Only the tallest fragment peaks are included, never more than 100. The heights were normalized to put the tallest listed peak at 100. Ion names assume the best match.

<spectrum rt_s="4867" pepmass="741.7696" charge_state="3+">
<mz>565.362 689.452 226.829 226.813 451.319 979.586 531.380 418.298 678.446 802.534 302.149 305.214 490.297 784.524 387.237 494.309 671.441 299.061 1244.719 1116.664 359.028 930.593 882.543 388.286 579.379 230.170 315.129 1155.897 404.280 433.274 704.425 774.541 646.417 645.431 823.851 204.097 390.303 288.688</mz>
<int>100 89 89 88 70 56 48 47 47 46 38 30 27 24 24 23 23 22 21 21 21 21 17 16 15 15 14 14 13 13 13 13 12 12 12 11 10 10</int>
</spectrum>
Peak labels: [(565.362, "y2"), (689.452, "b4"), (451.319, "y1"), (979.586, "y6"), (531.380, "b2"), (418.298, "b1"), (678.446, "y3"), (802.534, "b5"), (302.149, "internal PGF"), (305.214, "whole tag"), (490.297, "y6^2+"), (784.524, "b5-18"), (671.441, "b4-18"), (1244.719, "b9"), (1116.664, "b8"), (930.593, "b6"), (882.543, "y5"), (315.129, "internal QGE"), (774.541, "a5"), (390.303, "a1")]
ID: [+304.2071]-ILGTIQGEQPGFINK[+304.2071] (99%)
Mods: a TMTpro tag on the N-terminus and a TMTpro tag on K15; Calculated monoisotopic mass: 2222.2920 Da; Precursor mass error: -2.3 ppm; Observed mass: 2222.287 Da; Specificity: one end was not made by the enzyme

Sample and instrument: Protein cleavage by trypsin. MS used: Orbitrap Fusion Lumos.